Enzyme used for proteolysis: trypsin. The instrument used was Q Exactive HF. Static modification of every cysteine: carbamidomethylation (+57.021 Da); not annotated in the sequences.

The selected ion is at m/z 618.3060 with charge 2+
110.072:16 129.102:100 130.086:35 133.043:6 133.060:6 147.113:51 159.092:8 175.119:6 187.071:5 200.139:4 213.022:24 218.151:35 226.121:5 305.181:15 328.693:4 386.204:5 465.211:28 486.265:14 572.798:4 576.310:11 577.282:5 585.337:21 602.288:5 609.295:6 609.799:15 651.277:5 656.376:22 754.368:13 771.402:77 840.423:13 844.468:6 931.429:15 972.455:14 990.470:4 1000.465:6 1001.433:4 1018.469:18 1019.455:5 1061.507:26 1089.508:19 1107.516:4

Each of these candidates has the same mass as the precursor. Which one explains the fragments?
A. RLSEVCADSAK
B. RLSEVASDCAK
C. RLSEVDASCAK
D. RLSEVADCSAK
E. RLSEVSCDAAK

It is D, RLSEVADCSAK. Matched ions (b and y): 9 for A, 9 for B, 10 for C, 14 for D and 7 for E.

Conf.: 99%
Identified fragments: 129.102 (y1-18), 130.086 (y1-17), 133.043 (C(cam) immonium), 147.113 (y1), 187.071 (AD internal), 200.139 (y2-18), 218.151 (y2), 305.181 (y3), 328.693 (b6(2+)), 386.204 (b7(2+)), 465.211 (y4), 486.265 (b4), 585.337 (b5), 609.295 (p-18(2+)), 609.799 (p-17(2+)), 651.277 (y6), 656.376 (b6), 754.368 (b7-17), 771.402 (b7), 931.429 (b8), 990.470 (a9), 1000.465 (b9-18), 1001.433 (b9-17), 1018.469 (b9), 1061.507 (y10-18), 1089.508 (b10)